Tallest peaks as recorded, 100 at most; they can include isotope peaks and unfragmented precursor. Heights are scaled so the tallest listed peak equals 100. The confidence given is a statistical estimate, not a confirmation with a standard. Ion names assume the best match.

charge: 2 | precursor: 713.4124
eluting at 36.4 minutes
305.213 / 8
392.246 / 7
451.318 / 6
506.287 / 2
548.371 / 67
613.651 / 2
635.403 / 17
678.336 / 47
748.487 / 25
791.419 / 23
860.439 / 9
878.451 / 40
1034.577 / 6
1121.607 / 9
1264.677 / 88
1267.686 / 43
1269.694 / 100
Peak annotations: 305.213 = tag ion, 392.246 = b1, 451.318 = y1, 506.287 = b2, 548.371 = y2, 635.403 = y3, 678.336 = b4, 748.487 = y4, 791.419 = b5, 860.439 = b6-H2O, 878.451 = b6, 1034.577 = y7
Likeliest peptide: [+304.2071]-SNGDLSPK[+304.2071] 99%
Modified residues: a TMTpro tag on the N-terminus and a TMTpro tag on K8
Explained intensity: 52%
Cleavages seen: 6 of 7
Protein: MARCKS-related protein (MARCKSL1, P49006)
Residues: 36-43
Taxon: Homo sapiens
Stretches of unproven order: G3-D4

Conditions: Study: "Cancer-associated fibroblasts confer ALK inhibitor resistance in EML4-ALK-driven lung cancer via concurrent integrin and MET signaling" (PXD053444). The biological material was derived from Homo sapiens. Protease: trypsin. Instrument for these spectra: Q Exactive.